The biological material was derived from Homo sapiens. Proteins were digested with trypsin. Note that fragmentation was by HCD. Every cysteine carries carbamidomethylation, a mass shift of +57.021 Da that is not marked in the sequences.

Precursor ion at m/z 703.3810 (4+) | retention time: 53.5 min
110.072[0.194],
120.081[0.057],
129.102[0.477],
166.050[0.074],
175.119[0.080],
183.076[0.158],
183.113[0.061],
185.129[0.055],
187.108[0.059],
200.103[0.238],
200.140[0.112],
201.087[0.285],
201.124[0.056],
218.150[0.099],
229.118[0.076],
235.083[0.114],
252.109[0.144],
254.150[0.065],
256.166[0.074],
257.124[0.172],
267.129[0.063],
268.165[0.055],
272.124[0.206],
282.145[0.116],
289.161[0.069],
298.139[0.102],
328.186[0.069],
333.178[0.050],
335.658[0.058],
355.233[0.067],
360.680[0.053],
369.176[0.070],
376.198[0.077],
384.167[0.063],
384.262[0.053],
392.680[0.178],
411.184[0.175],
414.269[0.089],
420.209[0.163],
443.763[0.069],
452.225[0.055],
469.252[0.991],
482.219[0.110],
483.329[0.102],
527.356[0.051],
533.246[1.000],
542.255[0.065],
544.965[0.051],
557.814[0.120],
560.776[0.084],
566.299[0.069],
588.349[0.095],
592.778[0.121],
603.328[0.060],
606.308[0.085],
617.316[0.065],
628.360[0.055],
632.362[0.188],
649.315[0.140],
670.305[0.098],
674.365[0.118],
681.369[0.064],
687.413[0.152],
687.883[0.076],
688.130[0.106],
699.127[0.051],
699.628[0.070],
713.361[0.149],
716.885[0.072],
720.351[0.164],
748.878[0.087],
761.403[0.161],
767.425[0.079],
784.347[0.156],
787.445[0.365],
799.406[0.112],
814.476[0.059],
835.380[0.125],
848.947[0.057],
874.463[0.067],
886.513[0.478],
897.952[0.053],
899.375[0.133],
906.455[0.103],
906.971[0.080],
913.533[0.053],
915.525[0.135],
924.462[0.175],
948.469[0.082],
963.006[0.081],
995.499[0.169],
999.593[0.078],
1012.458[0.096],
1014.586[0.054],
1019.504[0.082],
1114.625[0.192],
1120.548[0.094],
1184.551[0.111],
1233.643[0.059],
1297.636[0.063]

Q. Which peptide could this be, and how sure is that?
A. AQGFKAALVIDVTAKLTAIDNHPM(+15.99)NR (near certain)

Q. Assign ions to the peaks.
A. 175.119 is y1; 289.161 is y2; 533.246 is y4; 267.129 is y4^2; 670.305 is y5; 335.658 is y5^2; 784.347 is y6; 392.680 is y6^2; 899.375 is y7; 1012.458 is y8; 542.255 is y9^2; 1184.551 is y10; 592.778 is y10^2; 1297.636 is y11; 649.315 is y11^2; 713.361 is y12^2; 748.878 is y13^2; 799.406 is y14^2; 848.947 is y15^2; 566.299 is y15^3; 906.455 is y16^2; 963.006 is y17^2; 200.103 is b2; 257.124 is b3; 603.328 is b6; 674.365 is b7; 787.445 is b8; 886.513 is b9; 443.763 is b9^2; 999.593 is b10; 1114.625 is b11; 557.814 is b11^2; 469.252 is y4-CH4SO; 606.308 is y5-CH4SO; 720.351 is y6-CH4SO; 360.680 is y6-CH4SO^2; 384.167 is y6-NH3^2; 835.380 is y7-CH4SO; 948.469 is y8-CH4SO; 1019.504 is y9-CH4SO; 1120.548 is y10-CH4SO; 560.776 is y10-CH4SO^2; 617.316 is y11-CH4SO^2; 681.369 is y12-CH4SO^2; 716.885 is y13-CH4SO^2; 874.463 is y16-CH4SO^2; 897.952 is y16-NH3^2; 183.076 is b2-NH3; 699.127 is p-NH3^4; 183.113 is int(VT-H2O); 185.129 is int(AL); 200.140 is int(KA); 201.124 is int(VT); 229.118 is int(ID); 252.109 is int(NH); 256.166 is int(AAL); 328.186 is int(VID); 355.233 is int(AALV); 384.262 is int(KAAL); 414.269 is int(TAKL); 110.072 is imm H; 120.081 is imm F

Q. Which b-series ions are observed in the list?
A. b2, b3, b6, b7, b8, b9, b10 and b11.

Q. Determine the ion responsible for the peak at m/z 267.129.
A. At m/z 267.129 the ion is y4^2, which denotes the last 4 residues (PMNR), charge 2+.

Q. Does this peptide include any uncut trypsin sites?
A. 2 missed, following K5 and K15.

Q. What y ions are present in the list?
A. y1, y2, y4, y5, y6, y7, y8, y9, y10, y11, y12, y13, y14, y15, y16 and y17.